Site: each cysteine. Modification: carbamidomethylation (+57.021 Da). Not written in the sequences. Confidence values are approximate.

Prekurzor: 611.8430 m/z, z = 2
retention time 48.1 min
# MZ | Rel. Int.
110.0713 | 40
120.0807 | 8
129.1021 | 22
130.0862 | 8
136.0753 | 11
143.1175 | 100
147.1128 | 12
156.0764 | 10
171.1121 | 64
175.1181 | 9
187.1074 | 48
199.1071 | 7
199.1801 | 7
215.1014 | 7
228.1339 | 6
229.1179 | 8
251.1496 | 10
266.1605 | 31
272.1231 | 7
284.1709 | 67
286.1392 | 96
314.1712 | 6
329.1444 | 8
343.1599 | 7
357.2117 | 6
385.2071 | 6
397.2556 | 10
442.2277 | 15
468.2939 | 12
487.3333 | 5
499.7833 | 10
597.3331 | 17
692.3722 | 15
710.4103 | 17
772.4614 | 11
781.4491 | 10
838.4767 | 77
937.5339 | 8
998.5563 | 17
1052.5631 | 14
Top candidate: GLDVGAIEAIHK
Confidence: secure
Lower-ranked matches: none found
Molecular formula: C54H91N15O17; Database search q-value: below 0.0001; Residues whose order the peaks leave open: G1-L2
Annotation:
110.0713	imm H
129.1021	y1-H2O
130.0862	y1-NH3
143.1175	a2
147.1128	y1
171.1121	b2
187.1074	internal DV-CO
215.1014	internal DV
228.1339	internal VGA
229.1179	internal LD
251.1496	internal IH
266.1605	y2-H2O
272.1231	internal DVG
284.1709	y2
286.1392	b3
314.1712	internal AIE
343.1599	internal DVGA
357.2117	a4
385.2071	b4
397.2556	y3
442.2277	b5
468.2939	y4
597.3331	y5
710.4103	y6
781.4491	y7
838.4767	y8
937.5339	y9
1052.5631	y10

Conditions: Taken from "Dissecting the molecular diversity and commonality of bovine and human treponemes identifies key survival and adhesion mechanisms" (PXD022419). Sample conditions: material: cell pellet. The digest was prepared with trypsin. Recorded on Q Exactive.